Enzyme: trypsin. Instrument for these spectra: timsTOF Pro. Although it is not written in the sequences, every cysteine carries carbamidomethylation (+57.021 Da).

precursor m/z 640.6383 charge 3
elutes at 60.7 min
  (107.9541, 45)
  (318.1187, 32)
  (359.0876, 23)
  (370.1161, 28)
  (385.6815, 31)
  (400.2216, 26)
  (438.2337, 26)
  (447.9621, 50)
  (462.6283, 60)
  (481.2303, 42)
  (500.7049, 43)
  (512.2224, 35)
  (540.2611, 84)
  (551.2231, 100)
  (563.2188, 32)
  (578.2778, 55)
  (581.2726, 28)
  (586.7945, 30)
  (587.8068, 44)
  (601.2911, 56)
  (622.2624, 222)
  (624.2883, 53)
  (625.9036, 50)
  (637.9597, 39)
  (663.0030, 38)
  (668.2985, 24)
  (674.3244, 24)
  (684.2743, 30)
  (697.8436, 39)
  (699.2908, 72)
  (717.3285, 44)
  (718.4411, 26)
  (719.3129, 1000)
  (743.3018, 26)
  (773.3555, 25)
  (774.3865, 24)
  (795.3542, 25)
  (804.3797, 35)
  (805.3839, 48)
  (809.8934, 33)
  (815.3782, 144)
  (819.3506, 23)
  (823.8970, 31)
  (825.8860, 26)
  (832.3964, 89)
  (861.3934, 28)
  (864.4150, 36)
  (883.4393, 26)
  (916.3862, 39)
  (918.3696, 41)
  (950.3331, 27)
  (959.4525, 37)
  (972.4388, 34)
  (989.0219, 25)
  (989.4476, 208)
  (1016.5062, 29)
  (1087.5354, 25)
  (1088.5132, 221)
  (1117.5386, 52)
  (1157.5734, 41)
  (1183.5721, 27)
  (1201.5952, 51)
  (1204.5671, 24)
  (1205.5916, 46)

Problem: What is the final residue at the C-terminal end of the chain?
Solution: R, that is, arginine.

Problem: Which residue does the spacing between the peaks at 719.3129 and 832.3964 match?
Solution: The separation is 113.0835, consistent with leucine or isoleucine (L/I) at residue mass 113.0841.

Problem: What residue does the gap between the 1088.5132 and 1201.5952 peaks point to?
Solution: The gap amounts to 113.0820; the matching residue is leucine or isoleucine (L/I) at residue mass 113.0841.

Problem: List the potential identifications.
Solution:
* SSVSFAHSWVLPAESCR: 99%

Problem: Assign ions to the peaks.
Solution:
y4 551.2231
y5 622.2624
y6 719.3129
y7 832.3964
y9 1117.5386
y10 1204.5671
y14²⁺ 823.8970
b9 989.4476
b10 1088.5132
b11 1201.5952
y2-NH3 318.1187
y7-NH3 815.3782
y12-H2O²⁺ 697.8436
y15-H2O²⁺ 864.4150
b11-H2O 1183.5721